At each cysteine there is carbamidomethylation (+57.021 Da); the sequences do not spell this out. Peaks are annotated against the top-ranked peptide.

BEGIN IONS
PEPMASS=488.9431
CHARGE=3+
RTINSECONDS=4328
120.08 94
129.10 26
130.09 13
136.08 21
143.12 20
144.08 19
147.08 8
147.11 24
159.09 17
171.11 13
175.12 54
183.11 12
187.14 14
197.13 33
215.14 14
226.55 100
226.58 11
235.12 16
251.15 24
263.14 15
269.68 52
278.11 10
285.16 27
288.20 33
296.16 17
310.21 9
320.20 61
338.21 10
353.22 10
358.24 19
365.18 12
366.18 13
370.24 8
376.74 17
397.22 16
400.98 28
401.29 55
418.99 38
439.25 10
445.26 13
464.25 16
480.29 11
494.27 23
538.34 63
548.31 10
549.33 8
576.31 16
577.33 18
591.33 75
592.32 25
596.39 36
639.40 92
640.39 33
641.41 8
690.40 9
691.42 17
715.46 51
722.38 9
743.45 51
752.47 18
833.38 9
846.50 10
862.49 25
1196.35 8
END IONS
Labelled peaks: 147.08 (y1+), 397.22 (y3+), 494.27 (y4+), 591.33 (y5+), 296.16 (y5++), 722.38 (y6+), 596.39 (b6+), 743.45 (b7+), 715.46 (a7+), 120.08 (imm(F))
Match: LRGVIGFMPPHLQ, 99%
Molecular formula: C68H109N19O15S
Theoretical neutral mass: 1463.8071 Da
Bond coverage: 6 of 12
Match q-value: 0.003
Precursor neutral mass: 1463.807 Da
Stretches of unproven order: L1-G6, H11-L12

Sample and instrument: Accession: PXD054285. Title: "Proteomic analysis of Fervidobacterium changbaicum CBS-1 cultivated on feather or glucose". Source organism: Fervidobacterium changbaicum. Experimental condition: strain: CBS-1; genome: CP026721. The protease used was trypsin. Measurements were performed with Orbitrap Exploris 480 as the instrument.